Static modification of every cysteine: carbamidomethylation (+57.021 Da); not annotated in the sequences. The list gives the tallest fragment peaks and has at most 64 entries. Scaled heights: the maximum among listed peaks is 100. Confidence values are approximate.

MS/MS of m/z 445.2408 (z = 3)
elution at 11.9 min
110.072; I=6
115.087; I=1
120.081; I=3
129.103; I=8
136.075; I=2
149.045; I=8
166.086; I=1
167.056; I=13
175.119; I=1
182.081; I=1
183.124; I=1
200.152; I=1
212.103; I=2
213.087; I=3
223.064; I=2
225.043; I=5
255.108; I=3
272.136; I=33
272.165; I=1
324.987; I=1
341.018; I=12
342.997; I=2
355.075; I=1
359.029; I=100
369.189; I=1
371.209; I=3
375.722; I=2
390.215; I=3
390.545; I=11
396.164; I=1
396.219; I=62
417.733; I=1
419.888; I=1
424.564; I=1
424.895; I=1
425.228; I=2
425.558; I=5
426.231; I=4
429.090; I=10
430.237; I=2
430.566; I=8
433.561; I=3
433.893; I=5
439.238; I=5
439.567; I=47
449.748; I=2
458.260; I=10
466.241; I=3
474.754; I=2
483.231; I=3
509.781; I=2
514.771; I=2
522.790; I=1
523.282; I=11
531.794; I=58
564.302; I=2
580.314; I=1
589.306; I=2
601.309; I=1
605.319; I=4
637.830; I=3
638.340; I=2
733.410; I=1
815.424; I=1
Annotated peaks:
ion	m/z
y1	166.086
y4	466.241
y6 2+	375.722
y9 2+	531.794
y10 2+	589.306
b2	272.136
b3	369.189
b4	483.231
y5-NH3	605.319
y6-NH3	733.410
y7-NH3 2+	417.733
y8-NH3 2+	474.754
y9-H2O 2+	522.790
y9-NH3 2+	523.282
b2-NH3	255.108
b7-NH3 2+	426.231
precursor-H2O 3+	439.238
precursor-NH3 3+	439.567
immonium F	120.081
Best match: RDPNTKRSRGF
Match confidence: 99%
Could also be: none found
Formula: C55H92N22O17; Monoisotopic mass: 1332.7011 Da; Mass error: -0.4 ppm; Intensity explained: 37%; Backbone bonds with an ion: 7 of 10; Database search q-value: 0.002; Neutral mass: 1332.701 Da; Specificity: one end was not made by the enzyme

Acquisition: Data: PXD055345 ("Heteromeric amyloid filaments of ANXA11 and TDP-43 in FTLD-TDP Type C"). Sample organism: Homo sapiens. Conditions of this sample: material: prefrontal cortex, sarkosyl-insoluble filament extract; clinical group: FTLD-TDP type C; extract: sarkosyl-insoluble, chymotrypsin digest; fraction: 3. The proteins had been digested by chymotrypsin. The spectra come from Q Exactive Plus, and fragmentation was by HCD.